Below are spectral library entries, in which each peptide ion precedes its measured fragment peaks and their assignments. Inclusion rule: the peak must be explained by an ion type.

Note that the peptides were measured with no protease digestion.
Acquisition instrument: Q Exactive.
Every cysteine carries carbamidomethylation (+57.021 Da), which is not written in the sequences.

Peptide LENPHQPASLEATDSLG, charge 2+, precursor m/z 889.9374
173.093 51 AT internal
173.129 186 SL-CO internal
189.124 196 y2
201.123 106 SL internal
203.066 48 DS internal
215.139 226 a2
217.082 63 TD internal
235.118 66 PH internal
243.134 331 b2
244.093 53 EN internal
266.125 112 HQ internal
286.104 357 TDS-H2O internal
304.114 99 TDS internal
357.177 85 b3
363.177 116 PHQ internal
477.222 84 NPHQ internal
591.290 209 b5
599.792 72 b11-H2O 2+
644.321 178 b12 2+
719.348 999 b6
786.868 78 b15-H2O 2+
887.436 241 b8
956.461 120 b9-H2O
974.469 276 b9
1069.544 111 b10-H2O
1087.554 225 b10
1216.598 432 b11
1287.632 291 b12
Confidence in the match: fairly high

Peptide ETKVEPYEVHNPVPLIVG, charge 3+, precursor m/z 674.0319
169.134 220 PV-CO internal
175.108 974 y2
183.150 491 PL-CO internal
197.129 118 PV internal
199.108 130 EP-CO internal
203.103 63 a2
211.144 746 PL internal
212.103 107 NP internal
227.103 125 EP internal
237.134 50 VH internal
252.109 135 HN internal
288.192 57 y3
294.182 123 PVP internal
311.171 131 NPV internal
324.229 239 PLI internal
341.183 168 b3-H2O
359.194 110 b3
390.167 126 EPY internal
407.265 128 PVPL internal
440.252 369 b4-H2O
448.230 162 VHNP internal
458.261 397 b4
569.295 321 b5-H2O
587.304 342 b5
606.795 50 b10 2+
626.293 122 PYEVH internal
654.815 567 b11-H2O 2+
663.821 719 b11 2+
703.336 198 b12-H2O 2+
712.347 441 b12 2+
740.333 450 PYEVHN internal
752.874 461 b13-H2O 2+
761.880 999 b13 2+
801.403 49 b14-H2O 2+
810.413 127 b14 2+
857.946 196 b15-H2O 2+
866.949 528 b15 2+
914.983 112 b16-NH3 2+
923.495 197 b16 2+
958.456 50 b8-H2O
1057.523 54 b9-H2O
1075.539 52 b9
1212.592 60 b10
1308.619 62 b11-H2O
1326.634 227 b11
1504.739 133 b13-H2O
1522.759 188 b13
Confidence in the match: high